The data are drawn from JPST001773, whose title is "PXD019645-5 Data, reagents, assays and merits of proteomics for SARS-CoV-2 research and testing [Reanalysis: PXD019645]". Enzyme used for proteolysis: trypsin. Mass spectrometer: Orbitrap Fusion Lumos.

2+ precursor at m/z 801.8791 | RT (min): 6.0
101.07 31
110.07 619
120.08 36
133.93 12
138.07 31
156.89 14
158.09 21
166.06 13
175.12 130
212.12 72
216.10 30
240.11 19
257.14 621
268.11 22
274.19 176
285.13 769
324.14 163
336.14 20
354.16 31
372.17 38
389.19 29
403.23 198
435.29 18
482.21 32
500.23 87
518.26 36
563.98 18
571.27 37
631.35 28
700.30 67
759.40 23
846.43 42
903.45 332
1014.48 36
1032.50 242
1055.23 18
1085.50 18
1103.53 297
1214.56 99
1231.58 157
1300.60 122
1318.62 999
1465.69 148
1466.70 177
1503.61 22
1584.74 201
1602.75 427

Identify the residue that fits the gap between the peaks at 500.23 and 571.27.
The peaks are 71.04 apart, matching alanine (A) with residue mass 71.04.

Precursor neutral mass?
1601.744 Da = 2 × (m/z − 1.00728).

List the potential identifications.
#1 HFSQAEGSQLDEVR, very strong

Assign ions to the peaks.
175.12 is y_1; 274.19 is y_2; 403.23 is y_3; 518.26 is y_4; 631.35 is y_5; 759.40 is y_6; 846.43 is y_7; 903.45 is y_8; 1032.50 is y_9; 1103.53 is y_10; 1231.58 is y_11; 1318.62 is y_12; 1465.69 is y_13; 285.13 is b_2; 372.17 is b_3; 500.23 is b_4; 571.27 is b_5; 700.30 is b_6; 1085.50 is b_10; 158.09 is y_1-NH3; 1014.48 is y_9-H2O; 1214.56 is y_11-NH3; 1300.60 is y_12-H2O; 354.16 is b_3-H2O; 482.21 is b_4-H2O; 257.14 is a_2; 1602.75 is precursor; 216.10 is internal SQ; 101.07 is imm(Q); 110.07 is imm(H); 120.08 is imm(F); 1466.70 is y_13 isotope

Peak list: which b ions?
b2, b3, b4, b5, b6 and b10.